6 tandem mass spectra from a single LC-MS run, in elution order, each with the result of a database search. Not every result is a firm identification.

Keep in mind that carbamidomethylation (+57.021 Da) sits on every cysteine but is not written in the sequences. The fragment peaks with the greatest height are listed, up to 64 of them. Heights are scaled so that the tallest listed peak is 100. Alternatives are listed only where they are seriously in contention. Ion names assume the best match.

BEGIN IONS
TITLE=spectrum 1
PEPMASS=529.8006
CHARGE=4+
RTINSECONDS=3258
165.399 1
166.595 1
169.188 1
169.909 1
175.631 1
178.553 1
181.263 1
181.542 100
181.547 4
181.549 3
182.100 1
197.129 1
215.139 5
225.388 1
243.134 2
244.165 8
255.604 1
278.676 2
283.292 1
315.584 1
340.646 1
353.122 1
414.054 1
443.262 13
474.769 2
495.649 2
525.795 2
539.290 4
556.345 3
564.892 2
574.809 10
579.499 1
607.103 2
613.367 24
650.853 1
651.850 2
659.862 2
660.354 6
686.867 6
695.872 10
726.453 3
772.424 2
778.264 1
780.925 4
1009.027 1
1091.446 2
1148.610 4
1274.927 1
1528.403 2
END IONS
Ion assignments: 244.17 y2, 443.26 y4, 556.35 y5, 278.68 y5^2+, 613.37 y6, 726.45 y7, 243.13 b2, 660.35 b11^2+, 695.87 b12^2+, 780.93 b14^2+, 686.87 b12-H2O^2+, 215.14 a2
Call: ELPVKHPELFEALGIAQPK
How sure: 90%
Other possibilities: -
Mods: none; Cleavages seen: 7 of 18

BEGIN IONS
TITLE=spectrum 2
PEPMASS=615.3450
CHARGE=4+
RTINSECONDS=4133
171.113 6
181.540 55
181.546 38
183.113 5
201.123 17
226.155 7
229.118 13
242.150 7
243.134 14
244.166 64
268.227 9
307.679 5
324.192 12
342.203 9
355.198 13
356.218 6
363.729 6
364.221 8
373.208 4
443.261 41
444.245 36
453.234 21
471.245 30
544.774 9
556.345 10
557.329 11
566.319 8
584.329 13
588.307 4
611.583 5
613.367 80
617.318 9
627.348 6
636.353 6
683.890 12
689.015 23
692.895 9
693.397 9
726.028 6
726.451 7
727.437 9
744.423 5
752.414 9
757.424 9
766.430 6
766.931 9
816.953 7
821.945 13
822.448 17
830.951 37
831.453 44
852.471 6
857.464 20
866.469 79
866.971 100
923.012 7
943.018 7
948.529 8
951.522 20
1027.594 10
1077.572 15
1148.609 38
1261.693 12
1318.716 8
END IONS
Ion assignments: 244.17 y2, 373.21 y3, 444.25 y4, 557.33 y5, 307.68 y6^2+, 727.44 y7, 364.22 y7^2+, 229.12 b2, 342.20 b3, 471.25 b4, 584.33 b5, 636.35 b11^2+, 692.90 b12^2+, 766.43 b13^2+, 830.95 b14^2+, 866.47 b15^2+, 923.01 b16^2+, 951.52 b17^2+, 226.16 y2-H2O, 355.20 y3-H2O, 831.45 y15-NH3^2+, 324.19 b3-H2O, 453.23 b4-H2O, 566.32 b5-H2O, 1027.59 b9-H2O, 627.35 b11-H2O^2+, 683.89 b12-H2O^2+, 757.42 b13-H2O^2+, 821.95 b14-H2O^2+, 857.46 b15-H2O^2+, 201.12 a2, 171.11 internal LG, 242.15 internal ALG, 243.13 internal IE, 356.22 internal IEL, 693.40 b12^2+ iso1, 766.93 b13^2+ iso1, 822.45 b14-H2O^2+ iso1, 866.97 b15^2+ iso1
Call: EVIELPVKHPELFEALGIAQ[Deamidated]PK
How sure: 80%
Other possibilities: EVIELPVKHPELFEALGIAQPK selected as M+1, 20%

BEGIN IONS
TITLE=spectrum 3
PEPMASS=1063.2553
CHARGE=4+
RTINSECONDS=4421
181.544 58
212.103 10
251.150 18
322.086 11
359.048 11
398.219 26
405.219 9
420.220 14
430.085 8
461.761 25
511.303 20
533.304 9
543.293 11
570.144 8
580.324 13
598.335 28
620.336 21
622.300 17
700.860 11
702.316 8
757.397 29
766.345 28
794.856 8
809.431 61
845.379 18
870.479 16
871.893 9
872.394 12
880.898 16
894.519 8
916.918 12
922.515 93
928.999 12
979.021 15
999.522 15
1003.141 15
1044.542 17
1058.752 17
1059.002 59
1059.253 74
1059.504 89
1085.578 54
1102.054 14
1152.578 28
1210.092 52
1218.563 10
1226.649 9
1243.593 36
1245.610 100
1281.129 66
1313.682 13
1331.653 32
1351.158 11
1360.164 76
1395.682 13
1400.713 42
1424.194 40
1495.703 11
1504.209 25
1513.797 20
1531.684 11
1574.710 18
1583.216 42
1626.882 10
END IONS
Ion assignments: 420.22 y4, 533.30 y5, 620.34 y6, 757.40 y7, 870.48 y8, 999.52 y9, 1226.65 y11, 1313.68 y12, 1400.71 y13, 700.86 y13^2+, 1513.80 y14, 1626.88 y15, 979.02 y18^2+, 1583.22 y30^2+, 251.15 b2, 398.22 b3, 511.30 b4, 598.34 b5, 809.43 b7, 405.22 b7^2+, 922.52 b8, 461.76 b8^2+, 1085.58 b9, 543.29 b9^2+, 1245.61 b10, 1574.71 y30-NH3^2+, 580.32 b5-H2O, 894.52 a8, 1058.75 precursor-H2O^4+, 1059.00 precursor-NH3^4+, 212.10 internal PN, 1059.25 precursor-NH3^4+ iso1, 1059.50 precursor-NH3^4+ iso2
Call: IHFISPNIYCCGAGT[Dehydrated]AADTDM[Oxidation]TTQLISSNLELHSLSTGR
How sure: 25%
Other possibilities: IHFISPNIYCCGAGTAADT[Dehydrated]DM[Oxidation]TTQLISSNLELHSLSTGR, 25%; IHFISPNIYCCGAGTAAD[Dehydrated]TDM[Oxidation]TTQLISSNLELHSLSTGR, 15%; IHFISPNIYCCGAGTAADTD[Dehydrated]M[Oxidation]TTQLISSNLELHSLSTGR, 15%

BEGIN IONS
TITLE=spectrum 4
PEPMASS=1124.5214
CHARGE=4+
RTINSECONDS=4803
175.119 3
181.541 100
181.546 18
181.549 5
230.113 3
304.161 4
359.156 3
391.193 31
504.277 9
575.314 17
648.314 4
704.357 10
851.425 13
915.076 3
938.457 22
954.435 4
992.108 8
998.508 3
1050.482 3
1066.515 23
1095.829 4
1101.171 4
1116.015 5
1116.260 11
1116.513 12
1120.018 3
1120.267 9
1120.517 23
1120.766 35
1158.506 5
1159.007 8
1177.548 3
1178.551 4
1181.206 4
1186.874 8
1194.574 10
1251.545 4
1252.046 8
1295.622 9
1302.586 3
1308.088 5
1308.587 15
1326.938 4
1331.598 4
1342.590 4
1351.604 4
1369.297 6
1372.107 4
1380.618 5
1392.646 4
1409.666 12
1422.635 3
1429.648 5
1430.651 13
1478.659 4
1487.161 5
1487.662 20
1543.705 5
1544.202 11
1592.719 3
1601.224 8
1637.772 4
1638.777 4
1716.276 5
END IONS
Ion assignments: 175.12 y1, 304.16 y2, 391.19 y3, 504.28 y4, 575.31 y5, 704.36 y6, 851.43 y7, 938.46 y8, 1066.52 y9, 1194.57 y10, 1295.62 y11, 648.31 y11^2+, 1409.67 y12, 1637.77 y14, 230.11 b2, 998.51 b9, 1158.51 b20^2+, 1251.55 b21^2+, 1308.09 b22^2+, 1351.60 b23^2+, 1429.65 b25^2+, 1487.16 b26^2+, 1543.71 b27^2+, 1101.17 b29^3+, 1177.55 y10-NH3, 1392.65 y12-NH3, 1342.59 b23-H2O^2+, 1478.66 b26-NH3^2+, 1120.02 precursor-H2O^4+, 1120.27 precursor-NH3^4+, 359.16 internal SGVD, 1120.52 precursor-NH3^4+ iso1, 1120.77 precursor-NH3^4+ iso2, 1159.01 b20^2+ iso1, 1178.55 y10-NH3 iso1, 1252.05 b21^2+ iso1, 1544.20 b27^2+ iso1, 1638.78 y14 iso1
Call: QTGRPEMVVGW[Dioxidation]YHSHPGFGCWLSGVDINTQQSFEALSER
How sure: 65%
Other possibilities: QTGRPEMVVGWYHSHPGFGCW[Dioxidation]LSGVDINTQQSFEALSER, 10%

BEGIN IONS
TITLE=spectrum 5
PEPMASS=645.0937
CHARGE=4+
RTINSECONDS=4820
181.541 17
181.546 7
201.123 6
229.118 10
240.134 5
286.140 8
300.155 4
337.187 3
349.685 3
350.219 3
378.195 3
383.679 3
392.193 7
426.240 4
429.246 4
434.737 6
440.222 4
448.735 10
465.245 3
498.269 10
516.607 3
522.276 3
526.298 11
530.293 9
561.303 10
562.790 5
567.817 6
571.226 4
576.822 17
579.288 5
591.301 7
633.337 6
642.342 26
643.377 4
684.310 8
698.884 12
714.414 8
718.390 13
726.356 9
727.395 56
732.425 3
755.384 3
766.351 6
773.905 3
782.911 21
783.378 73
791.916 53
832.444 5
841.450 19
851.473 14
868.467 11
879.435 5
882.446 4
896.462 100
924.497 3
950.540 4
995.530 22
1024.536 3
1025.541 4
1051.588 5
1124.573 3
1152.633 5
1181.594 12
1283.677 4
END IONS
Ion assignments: 429.25 y4, 530.29 y5, 643.38 y6, 714.41 y7, 851.47 y8, 426.24 y8^2+, 950.54 y9, 1051.59 y10, 526.30 y10^2+, 1152.63 y11, 576.82 y11^2+, 1283.68 y12, 642.34 y12^2+, 698.88 y13^2+, 727.40 y14^2+, 791.92 y15^2+, 841.45 y16^2+, 561.30 y16^3+, 350.22 b3, 465.25 b4, 579.29 b5, 726.36 b6, 783.38 b7, 392.19 b7^2+, 896.46 b8, 448.74 b8^2+, 995.53 b9, 498.27 b9^2+, 1124.57 b10, 562.79 b10^2+, 1181.59 b11, 591.30 b11^2+, 1024.54 b19^2+, 567.82 y11-H2O^2+, 633.34 y12-H2O^2+, 718.39 y14-H2O^2+, 782.91 y15-H2O^2+, 832.44 y16-H2O^2+, 766.35 b7-NH3, 383.68 b7-NH3^2+, 879.44 b8-NH3, 440.22 b8-NH3^2+, 755.38 a7, 868.47 a8, 201.12 internal TV, 229.12 internal VE, 286.14 internal VEG, 300.16 internal EGL
Call: VIHDNFGIVEGLMTTVHAITAT[Dehydrated]QK
How sure: 65%
Other possibilities: VIHDNFGIVEGLMTTVHAIT[Dehydrated]ATQK, 15%

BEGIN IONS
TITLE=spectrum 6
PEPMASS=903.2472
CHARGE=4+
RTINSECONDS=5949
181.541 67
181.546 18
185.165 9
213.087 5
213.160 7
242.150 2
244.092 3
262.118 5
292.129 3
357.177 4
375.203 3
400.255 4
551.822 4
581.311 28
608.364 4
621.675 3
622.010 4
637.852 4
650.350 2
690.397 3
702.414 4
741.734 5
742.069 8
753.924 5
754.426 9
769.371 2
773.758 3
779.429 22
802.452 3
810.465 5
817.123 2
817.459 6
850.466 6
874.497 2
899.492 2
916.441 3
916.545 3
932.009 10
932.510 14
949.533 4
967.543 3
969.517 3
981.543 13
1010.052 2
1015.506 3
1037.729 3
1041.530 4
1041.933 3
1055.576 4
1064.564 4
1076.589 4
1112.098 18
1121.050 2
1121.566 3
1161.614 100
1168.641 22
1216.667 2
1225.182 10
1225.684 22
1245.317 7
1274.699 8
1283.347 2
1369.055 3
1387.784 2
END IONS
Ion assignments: 650.35 y5, 850.47 y7, 949.53 y8, 1064.56 y9, 1161.61 y10, 581.31 y10^2+, 1274.70 y11, 637.85 y11^2+, 1387.78 y12, 400.26 b4, 551.82 b10^2+, 608.36 b11^2+, 753.92 b13^2+, 810.47 b14^2+, 874.50 b15^2+, 932.01 b16^2+, 621.68 b16^3+, 981.54 b17^2+, 1112.10 b19^2+, 741.73 b19^3+, 1168.64 b20^2+, 779.43 b20^3+, 1225.18 b21^2+, 817.12 b21^3+, 932.51 y8-NH3, 1216.67 b21-NH3^2+, 213.09 internal PD, 242.15 internal QI, 244.09 internal QD, 262.12 internal FN, 292.13 internal YQ, 357.18 internal LQD, 375.20 internal FNL, 622.01 b16^3+ iso1, 742.07 b19^3+ iso1, 754.43 b13^2+ iso1, 817.46 b21^3+ iso1, 1225.68 b21^2+ iso1
Call: TGKLPINHQIIYQLQDVFNLLPDVSLQEFVK
How sure: 99%
Other possibilities: -
Mods: none; Cleavages seen: 15 of 30

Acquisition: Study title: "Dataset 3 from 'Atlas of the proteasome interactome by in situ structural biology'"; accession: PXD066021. In terms of species, the sample is from Homo sapiens. Proteasomes in HCT116 cells with a biotin-tagged RPN11 subunit were crosslinked in situ with SDA and UV light. Crosslinked proteasomes were pulled down and analysed by crosslinking mass spectrometry to map interactions. Crosslinked peptides were enriched by size-exclusion and strong cation exchange fractionation. Cleaved with trypsin. Mass spectrometer: Orbitrap Eclipse.